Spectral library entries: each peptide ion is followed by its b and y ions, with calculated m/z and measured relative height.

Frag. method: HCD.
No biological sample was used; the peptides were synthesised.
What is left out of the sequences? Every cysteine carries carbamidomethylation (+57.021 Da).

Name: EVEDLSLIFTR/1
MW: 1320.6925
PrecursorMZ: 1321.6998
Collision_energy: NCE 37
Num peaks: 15
175.119 45 y1
229.118 19 b2
276.167 10 y2
358.161 15 b3
423.235 13 y3
473.188 27 b4
536.319 12 y4
586.272 18 b5
649.403 6 y5
673.304 17 b6
736.435 9 y6
786.388 5 b7
849.519 100 y7
964.546 16 y8
1192.657 7 y10

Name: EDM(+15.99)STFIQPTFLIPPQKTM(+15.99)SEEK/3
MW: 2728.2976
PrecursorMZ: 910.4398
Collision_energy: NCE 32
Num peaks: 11
392.112 7 b3
595.790 41 y10^2+
881.458 21 y15^2+
945.487 6 y16^2+
1002.030 8 y17^2+
1075.564 8 y18^2+
1093.519 5 y9
1190.572 100 y10
1303.656 10 y11
1416.740 4 y12
1761.909 5 y15

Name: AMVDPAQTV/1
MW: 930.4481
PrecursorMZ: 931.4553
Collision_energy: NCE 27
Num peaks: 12
118.086 1 y1
203.085 8 b2
302.153 2 b3
347.193 10 y3
417.180 11 b4
514.233 7 b5
515.282 100 y5
585.270 22 b6
630.309 22 y6
713.329 42 b7
729.378 5 y7
814.376 31 b8